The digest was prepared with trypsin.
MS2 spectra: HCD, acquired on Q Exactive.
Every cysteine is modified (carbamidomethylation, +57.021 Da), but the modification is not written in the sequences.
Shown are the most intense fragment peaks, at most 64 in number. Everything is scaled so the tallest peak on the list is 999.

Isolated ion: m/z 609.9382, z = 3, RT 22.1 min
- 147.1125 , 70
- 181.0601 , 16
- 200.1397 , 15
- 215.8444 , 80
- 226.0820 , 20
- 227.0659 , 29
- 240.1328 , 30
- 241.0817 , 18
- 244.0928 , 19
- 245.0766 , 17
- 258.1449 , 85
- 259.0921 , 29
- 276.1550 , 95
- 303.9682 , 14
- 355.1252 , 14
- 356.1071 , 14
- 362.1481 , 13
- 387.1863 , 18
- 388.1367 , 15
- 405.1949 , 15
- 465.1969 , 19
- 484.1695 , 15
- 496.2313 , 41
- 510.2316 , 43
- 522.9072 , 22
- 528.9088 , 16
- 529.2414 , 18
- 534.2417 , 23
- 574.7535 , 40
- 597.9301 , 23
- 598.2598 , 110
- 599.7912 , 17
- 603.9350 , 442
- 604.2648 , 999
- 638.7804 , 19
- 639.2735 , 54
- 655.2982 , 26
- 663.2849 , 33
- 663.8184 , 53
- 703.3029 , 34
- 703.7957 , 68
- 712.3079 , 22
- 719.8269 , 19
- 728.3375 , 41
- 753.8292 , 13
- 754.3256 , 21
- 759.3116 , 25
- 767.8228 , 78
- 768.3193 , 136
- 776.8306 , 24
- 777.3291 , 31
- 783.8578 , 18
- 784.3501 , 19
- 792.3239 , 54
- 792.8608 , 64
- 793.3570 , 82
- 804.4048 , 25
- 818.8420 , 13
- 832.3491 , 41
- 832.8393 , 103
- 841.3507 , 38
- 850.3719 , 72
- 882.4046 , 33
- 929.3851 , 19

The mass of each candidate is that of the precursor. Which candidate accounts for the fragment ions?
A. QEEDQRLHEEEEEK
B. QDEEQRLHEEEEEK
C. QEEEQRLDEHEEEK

Result: B, QDEEQRLHEEEEEK.

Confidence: near certain, 99%
Fragment annotation: 147.1125 y1, 226.0820 b2-H2O, 227.0659 b2-NH3, 241.0817 internal-EE-H2O, 244.0928 b2, 245.0766 internal-DE, 258.1449 y2-H2O, 259.0921 internal-EE, 276.1550 y2, 355.1252 b3-H2O, 356.1071 b3-NH3, 387.1863 y3-H2O, 388.1367 internal-EEE, 405.1949 y3, 465.1969 y7²⁺, 484.1695 b4-H2O, 510.2316 b8-NH3²⁺, 528.9088 y12³⁺, 529.2414 y12³⁺ 13C, 534.2417 y4, 574.7535 b9-NH3²⁺, 599.7912 y9²⁺, 603.9350 precursor-H2O³⁺, 604.2648 precursor-NH3³⁺, 638.7804 b10-H2O²⁺, 639.2735 b10-NH3²⁺, 655.2982 y10-NH3²⁺, 663.2849 y5, 663.8184 y10²⁺, 703.3029 b11-H2O²⁺, 703.7957 b11-NH3²⁺, 712.3079 b11²⁺, 719.8269 y11-NH3²⁺, 728.3375 y11²⁺, 767.8228 b12-H2O²⁺, 768.3193 b6-H2O, 776.8306 b12²⁺, 777.3291 b12²⁺ 13C, 783.8578 y12-H2O²⁺, 784.3501 y12-NH3²⁺, 792.3239 y6, 792.8608 y12²⁺, 793.3570 y12²⁺ 13C, 832.3491 b13-H2O²⁺, 832.8393 b13-NH3²⁺, 841.3507 b13²⁺, 850.3719 y13²⁺, 882.4046 b7-NH3, 929.3851 y7